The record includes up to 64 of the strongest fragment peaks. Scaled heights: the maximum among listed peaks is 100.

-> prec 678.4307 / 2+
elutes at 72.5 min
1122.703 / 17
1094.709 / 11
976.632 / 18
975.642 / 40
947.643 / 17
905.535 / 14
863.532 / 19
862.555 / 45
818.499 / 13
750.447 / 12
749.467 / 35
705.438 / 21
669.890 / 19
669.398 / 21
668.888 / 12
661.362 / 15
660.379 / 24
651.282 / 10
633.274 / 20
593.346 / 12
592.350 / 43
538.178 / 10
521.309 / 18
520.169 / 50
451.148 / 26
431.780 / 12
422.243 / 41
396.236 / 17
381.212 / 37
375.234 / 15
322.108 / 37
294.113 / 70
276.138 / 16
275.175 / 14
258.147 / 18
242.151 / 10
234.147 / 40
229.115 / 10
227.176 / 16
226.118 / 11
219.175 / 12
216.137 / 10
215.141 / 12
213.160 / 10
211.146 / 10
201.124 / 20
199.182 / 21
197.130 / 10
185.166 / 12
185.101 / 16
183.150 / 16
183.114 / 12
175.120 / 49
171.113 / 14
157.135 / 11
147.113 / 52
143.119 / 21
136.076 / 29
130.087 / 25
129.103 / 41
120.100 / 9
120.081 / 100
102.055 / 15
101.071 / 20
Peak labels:
- 147.113: y1 +K
- 234.147: y2 +S
- 381.212: y3 +F
- 185.101: b1 +[Formyl]-R
- 749.467: b6
- 375.234: b6²⁺
- 862.555: b7 +L
- 431.780: b7²⁺
- 975.642: b8 +I
- 1122.703: b9 +F
- 129.103: y1-H2O
- 130.087: y1-NH3
- 216.137: y2-H2O
- 947.643: a8
- 1094.709: a9
- 101.071: imm(Q)
- 120.081: imm(F)
Best candidate: [Formyl]-RPLILQLIFSK
Confidence: about even

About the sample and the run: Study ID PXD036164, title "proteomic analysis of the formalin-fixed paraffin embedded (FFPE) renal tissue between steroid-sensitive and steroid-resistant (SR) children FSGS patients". The sample was obtained from Homo sapiens. Sample details: material: kidney biopsy, formalin-fixed paraffin-embedded; clinical group: focal segmental glomerulosclerosis (children). Proteins were cut into peptides with trypsin. Run on Q Exactive HF, fragmented with HCD.